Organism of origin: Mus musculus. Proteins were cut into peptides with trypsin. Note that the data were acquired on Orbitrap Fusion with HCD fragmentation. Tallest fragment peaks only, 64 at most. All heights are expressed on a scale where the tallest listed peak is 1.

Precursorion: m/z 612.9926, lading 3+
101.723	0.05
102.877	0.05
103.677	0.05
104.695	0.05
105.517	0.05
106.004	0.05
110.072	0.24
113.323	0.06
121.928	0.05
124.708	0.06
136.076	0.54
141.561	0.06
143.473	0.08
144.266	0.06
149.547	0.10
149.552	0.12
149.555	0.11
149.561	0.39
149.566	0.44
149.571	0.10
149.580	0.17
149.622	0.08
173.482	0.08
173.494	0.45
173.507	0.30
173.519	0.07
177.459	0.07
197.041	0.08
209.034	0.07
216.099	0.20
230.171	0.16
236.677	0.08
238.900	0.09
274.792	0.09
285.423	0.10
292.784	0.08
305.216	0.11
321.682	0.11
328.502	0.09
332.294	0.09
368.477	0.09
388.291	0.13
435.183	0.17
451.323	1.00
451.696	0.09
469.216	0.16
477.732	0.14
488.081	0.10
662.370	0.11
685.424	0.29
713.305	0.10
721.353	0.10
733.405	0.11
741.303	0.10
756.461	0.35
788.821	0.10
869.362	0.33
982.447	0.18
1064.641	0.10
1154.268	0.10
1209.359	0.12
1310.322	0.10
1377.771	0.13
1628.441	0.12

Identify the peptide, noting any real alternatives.
TNEQMHQLVAAYK[+304.2071] - 99%

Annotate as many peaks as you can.
m/z 451.323: y1
m/z 136.076: imm Y
m/z 756.461: y4
m/z 869.362: b7
m/z 685.424: y3
m/z 110.072: imm H
m/z 216.099: b2
m/z 982.447: b8
m/z 435.183: b7++
m/z 305.216: intact tag
m/z 713.305: a6
m/z 741.303: b6

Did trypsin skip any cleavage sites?
Zero missed sites.